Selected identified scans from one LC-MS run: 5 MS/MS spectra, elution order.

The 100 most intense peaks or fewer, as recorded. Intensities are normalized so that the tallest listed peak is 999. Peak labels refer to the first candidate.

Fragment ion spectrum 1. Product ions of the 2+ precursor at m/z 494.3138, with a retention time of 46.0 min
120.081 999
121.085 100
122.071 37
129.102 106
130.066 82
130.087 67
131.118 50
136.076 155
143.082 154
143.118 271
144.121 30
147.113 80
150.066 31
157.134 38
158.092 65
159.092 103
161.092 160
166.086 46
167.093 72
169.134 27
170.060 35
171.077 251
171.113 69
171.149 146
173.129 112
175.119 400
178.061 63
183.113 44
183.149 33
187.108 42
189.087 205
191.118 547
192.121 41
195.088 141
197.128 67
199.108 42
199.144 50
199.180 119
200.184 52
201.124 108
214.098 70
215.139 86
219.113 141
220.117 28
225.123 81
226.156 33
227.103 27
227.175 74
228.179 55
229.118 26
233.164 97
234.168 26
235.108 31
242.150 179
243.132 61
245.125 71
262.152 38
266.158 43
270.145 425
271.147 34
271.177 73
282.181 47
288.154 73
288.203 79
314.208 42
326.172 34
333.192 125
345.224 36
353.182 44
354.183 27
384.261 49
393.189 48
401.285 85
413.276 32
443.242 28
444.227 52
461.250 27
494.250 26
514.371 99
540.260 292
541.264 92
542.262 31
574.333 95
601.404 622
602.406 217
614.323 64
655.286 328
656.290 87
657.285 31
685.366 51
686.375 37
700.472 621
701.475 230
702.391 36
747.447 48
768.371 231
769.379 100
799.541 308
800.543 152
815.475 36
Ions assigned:
175.119,y1 +R
288.203,y2 +L
401.285,y3 +L
514.371,y4 +L
601.404,y5 +S
700.472,y6 +V
799.541,y7 +V
189.087,b2 +ST
288.154,b3 +V
158.092,y1-NH3
271.177,y2-NH3
384.261,y3-NH3
171.077,b2-H2O
270.145,b3-H2O
161.092,a2
314.208,int SLL
413.276,int VSLL
271.147,b3-H2O+i
602.406,y5+i
701.475,y6+i
800.543,y7+i
Rank 1: STVVSLLLR, probability 99%
Likely also present: GLLQLQWK, 2+, precursor 493.30. Ions: y1 147.113, b2 171.113, y2 333.192, y3 461.250, y4 574.333, y5 702.391, y6 815.475

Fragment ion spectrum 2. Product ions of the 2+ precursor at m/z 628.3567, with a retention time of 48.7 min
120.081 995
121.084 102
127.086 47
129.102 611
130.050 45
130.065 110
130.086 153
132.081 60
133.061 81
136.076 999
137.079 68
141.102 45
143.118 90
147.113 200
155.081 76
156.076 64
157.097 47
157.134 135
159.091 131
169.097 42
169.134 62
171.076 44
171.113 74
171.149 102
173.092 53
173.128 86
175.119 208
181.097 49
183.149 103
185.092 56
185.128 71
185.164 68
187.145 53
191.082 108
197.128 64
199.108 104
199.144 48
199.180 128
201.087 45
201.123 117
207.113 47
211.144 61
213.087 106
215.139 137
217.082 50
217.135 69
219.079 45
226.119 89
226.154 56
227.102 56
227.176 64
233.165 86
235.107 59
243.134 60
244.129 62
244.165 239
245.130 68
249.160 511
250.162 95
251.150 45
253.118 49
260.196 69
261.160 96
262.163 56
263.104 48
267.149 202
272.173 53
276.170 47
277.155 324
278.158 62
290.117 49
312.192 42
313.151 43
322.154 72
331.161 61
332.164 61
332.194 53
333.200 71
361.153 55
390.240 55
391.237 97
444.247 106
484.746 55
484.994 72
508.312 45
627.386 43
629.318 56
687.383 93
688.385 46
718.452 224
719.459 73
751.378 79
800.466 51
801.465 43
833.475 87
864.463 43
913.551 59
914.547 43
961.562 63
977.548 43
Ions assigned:
147.113,y1 +K
260.196,y2 +L
508.312,y4 +TF
718.452,y6 +PL
833.475,y7 +D
961.562,y8 +K
129.102,y1-H2O
130.086,y1-NH3
390.240,y3-NH3
267.149,a2
312.192,int PLT
120.081,imm. F
121.084,imm. F+i
719.459,y6+i
Rank 1: FFKDPLTFLK, probability 99%

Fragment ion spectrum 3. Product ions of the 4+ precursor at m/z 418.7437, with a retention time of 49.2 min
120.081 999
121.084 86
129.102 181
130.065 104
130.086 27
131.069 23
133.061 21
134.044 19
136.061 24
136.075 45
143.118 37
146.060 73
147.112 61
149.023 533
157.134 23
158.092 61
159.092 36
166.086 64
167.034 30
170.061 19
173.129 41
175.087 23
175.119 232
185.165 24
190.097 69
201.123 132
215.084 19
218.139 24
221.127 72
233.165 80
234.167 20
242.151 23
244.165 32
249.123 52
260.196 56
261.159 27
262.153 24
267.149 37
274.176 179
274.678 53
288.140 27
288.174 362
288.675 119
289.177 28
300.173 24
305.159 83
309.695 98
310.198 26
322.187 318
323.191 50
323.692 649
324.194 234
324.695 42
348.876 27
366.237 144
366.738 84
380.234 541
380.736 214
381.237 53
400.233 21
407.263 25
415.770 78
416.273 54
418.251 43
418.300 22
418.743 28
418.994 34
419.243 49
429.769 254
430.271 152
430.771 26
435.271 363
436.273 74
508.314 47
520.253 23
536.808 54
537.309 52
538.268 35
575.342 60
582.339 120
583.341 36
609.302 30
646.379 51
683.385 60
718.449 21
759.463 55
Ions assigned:
175.119,y1 +R
322.187,y2 +F
435.271,y3 +L
218.139,y3^2
582.339,y4 +F
683.385,y5 +T
575.342,b5
288.174,b5^2
646.379,b6 +A
323.692,b6^2
759.463,b7 +L
380.234,b7^2
429.769,b8^2 +V
158.092,y1-NH3
305.159,y2-NH3
536.808,b10-H2O^2
418.743,precursor^4
221.127,int TF-CO
233.165,int FL-CO
249.123,int TF
261.159,int FL
419.243,int PHAL
120.081,imm. F
121.084,imm. F+i
234.167,int FL-CO+i
288.675,b5^2+i
289.177,b5^2+2i
323.191,y2+i
324.194,b6^2+i
324.695,b6^2+2i
380.736,b7^2+i
381.237,b7^2+2i
418.994,precursor^4+i
430.271,b8^2+i
430.771,b8^2+2i
436.273,y3+i
537.309,b10-H2O^2+i
583.341,y4+i
Rank 1: IRAPHALVMTFLFR, probability 99%
Likely also present: FFKDPLTFLK, 3+, precursor 419.24. Ions: y1 147.112, y2 260.196, y3 407.263, y4 508.314, b4 538.268, y6 718.449

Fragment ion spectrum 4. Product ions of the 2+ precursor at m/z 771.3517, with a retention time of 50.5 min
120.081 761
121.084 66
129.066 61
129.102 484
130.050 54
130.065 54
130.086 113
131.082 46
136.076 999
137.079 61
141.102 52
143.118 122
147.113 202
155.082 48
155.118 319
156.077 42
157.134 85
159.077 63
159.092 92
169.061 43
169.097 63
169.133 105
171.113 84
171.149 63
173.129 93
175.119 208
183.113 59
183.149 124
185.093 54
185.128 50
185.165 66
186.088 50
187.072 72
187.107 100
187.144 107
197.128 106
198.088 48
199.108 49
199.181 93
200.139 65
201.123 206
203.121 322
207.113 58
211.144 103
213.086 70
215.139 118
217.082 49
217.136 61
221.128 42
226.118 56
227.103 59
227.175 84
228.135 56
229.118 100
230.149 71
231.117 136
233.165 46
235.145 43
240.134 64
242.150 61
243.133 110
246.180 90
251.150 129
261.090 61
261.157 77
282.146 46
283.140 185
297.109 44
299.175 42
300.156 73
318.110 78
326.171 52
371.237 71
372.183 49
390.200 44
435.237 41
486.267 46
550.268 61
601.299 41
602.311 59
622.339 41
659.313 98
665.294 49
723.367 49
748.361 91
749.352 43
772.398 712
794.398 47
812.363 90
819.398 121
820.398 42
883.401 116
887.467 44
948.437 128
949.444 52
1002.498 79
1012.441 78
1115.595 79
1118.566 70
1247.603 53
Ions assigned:
175.119,y1 +R
435.237,y3 +LM(ox)
550.268,y4 +D
665.294,y5 +D
812.363,y6 +F
883.401,y7 +A
1012.441,y8 +E
231.117,b2 +VM
659.313,b6
486.267,y4-CH4SO
601.299,y5-CH4SO
748.361,y6-CH4SO
819.398,y7-CH4SO
203.121,a2
282.146,int EGL-H2O
300.156,int EGL
318.110,int MEG
120.081,imm. F
121.084,imm. F+i
820.398,y7-CH4SO+i
Rank 1: VMEGLEAFDDLM(ox)R, probability 99%

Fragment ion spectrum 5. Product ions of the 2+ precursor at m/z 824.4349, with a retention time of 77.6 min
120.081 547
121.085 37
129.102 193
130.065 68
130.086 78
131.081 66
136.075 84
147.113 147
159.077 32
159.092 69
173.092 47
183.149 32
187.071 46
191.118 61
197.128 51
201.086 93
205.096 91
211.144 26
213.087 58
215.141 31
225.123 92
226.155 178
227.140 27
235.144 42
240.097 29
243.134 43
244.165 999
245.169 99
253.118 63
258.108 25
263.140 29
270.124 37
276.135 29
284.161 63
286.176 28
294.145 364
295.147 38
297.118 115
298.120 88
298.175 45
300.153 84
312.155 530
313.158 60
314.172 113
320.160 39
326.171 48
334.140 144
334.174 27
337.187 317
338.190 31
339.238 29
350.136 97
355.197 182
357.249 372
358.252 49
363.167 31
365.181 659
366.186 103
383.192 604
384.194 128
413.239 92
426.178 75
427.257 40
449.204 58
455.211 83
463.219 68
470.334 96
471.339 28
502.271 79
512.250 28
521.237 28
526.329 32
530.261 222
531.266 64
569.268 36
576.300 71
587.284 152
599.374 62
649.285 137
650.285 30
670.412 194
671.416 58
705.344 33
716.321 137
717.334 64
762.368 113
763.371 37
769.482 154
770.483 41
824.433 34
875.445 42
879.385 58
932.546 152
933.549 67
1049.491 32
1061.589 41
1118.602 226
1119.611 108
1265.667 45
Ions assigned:
147.113,y1 +K
244.165,y2 +P
357.249,y3 +L
470.334,y4 +I
599.374,y5 +E
670.412,y6 +A
769.482,y7 +V
932.546,y8 +Y
1061.589,y9 +E
1118.602,y10 +G
1265.667,y11 +F
225.123,b2 +(pyro)-QL
312.155,b3 +S
383.192,b4 +A
530.261,b5 +F
587.284,b6 +G
716.321,b7 +E
879.385,b8 +Y
1049.491,b10 +VA
129.102,y1-H2O
130.086,y1-NH3
226.155,y2-H2O
227.140,y2-NH3
339.238,y3-H2O
294.145,b3-H2O
365.181,b4-H2O
512.250,b5-H2O
569.268,b6-H2O
197.128,a2
284.161,a3
355.197,a4
824.433,precursor^2
131.081,int SA-CO
159.077,int SA
173.092,int AE-CO
183.149,int LP-CO
187.071,int GE
201.086,int AE
205.096,int FG
211.144,int LP
215.141,int EI-CO
235.144,int YV-CO
243.134,int EI
263.140,int YV
276.135,int AFG
300.153,int VAE
314.172,int AEI
334.140,int FGE
334.174,int YVA
350.136,int GEY
363.167,int SAFG
413.239,int VAEI
427.257,int AEIL
449.204,int GEYV
463.219,int EYVA
120.081,imm. F
136.075,imm. Y
121.085,imm. F+i
245.169,y2+i
295.147,b3-H2O+i
313.158,b3+i
358.252,y3+i
366.186,b4-H2O+i
384.194,b4+i
471.339,y4+i
531.266,b5+i
671.416,y6+i
770.483,y7+i
933.549,y8+i
1119.611,y10+i
Rank 1: (pyro)-QLSAFGEYVAEILPK, probability 99%

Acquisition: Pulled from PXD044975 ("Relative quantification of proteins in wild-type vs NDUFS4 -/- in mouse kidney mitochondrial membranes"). Taxonomy: Mus musculus. Sample conditions: material: kidney mitochondrial membranes; genotype: wild type; health: healthy; time: age 4-5 weeks. Proteins were subjected to digestion with trypsin. Instrument: Q Exactive HF (fragmentation by HCD).